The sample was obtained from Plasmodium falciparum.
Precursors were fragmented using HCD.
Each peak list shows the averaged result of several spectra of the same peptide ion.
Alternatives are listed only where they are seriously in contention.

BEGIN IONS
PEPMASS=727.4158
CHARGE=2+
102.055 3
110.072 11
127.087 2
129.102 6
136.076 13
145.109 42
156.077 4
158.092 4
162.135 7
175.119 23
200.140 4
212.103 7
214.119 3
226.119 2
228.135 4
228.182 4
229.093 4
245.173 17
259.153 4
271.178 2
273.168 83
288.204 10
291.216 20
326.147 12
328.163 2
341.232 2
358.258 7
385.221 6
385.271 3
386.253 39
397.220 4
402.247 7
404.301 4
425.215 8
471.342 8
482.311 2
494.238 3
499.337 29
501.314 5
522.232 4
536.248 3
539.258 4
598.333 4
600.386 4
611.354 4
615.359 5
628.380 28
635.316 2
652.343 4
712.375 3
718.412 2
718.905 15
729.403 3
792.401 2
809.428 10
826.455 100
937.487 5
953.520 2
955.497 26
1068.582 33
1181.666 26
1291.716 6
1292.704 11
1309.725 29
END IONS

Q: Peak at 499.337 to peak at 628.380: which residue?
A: The observed gap, 129.043, agrees with the residue mass of glutamate (E), 129.043.

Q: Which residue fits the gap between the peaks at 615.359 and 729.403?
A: The two peaks differ by 114.044; this matches asparagine (N), residue mass 114.043.

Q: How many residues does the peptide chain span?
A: 11 residues long.

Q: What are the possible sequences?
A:
* (+144.10)-QILEPNNVNLR | 99%

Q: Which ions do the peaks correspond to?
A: 826.455 -> y7, 273.168 -> b1, 145.109 -> whole tag, 386.253 -> b2, 1068.582 -> y9, 499.337 -> b3, 628.380 -> b4, 1181.666 -> y10, 955.497 -> y8, 175.119 -> y1, 245.173 -> a1, 718.905 -> parent-NH3++, 326.147 -> int PNN, 809.428 -> y7-NH3, 288.204 -> y2, 471.342 -> a3, 425.215 -> int PNNV, 358.258 -> a2, 212.103 -> int PN, 402.247 -> y3, 385.221 -> y3-NH3, 937.487 -> y8-H2O, 501.314 -> y4, 615.359 -> y5, 611.354 -> b4-NH3, 539.258 -> int PNNVN, 598.333 -> y5-NH3, 229.093 -> int NN, 158.092 -> y1-NH3, 228.135 -> int NL, 200.140 -> int NL-CO, 600.386 -> a4, 652.343 -> int PNNVNL, 712.375 -> y6-NH3, 729.403 -> y6, 214.119 -> int NV, 102.055 -> imm. E, 718.412 -> parent-H2O++, 953.520 -> b7, 271.178 -> y2-NH3, 482.311 -> b3-NH3, 328.163 -> int NNV

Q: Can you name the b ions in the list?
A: b1, b2, b3, b4 and b7.

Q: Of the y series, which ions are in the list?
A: y1, y2, y3, y4, y5, y6, y7, y8, y9 and y10.

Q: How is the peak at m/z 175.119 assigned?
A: You are looking at y1 at m/z 175.119, which corresponds to the last residue (R), charge 1+.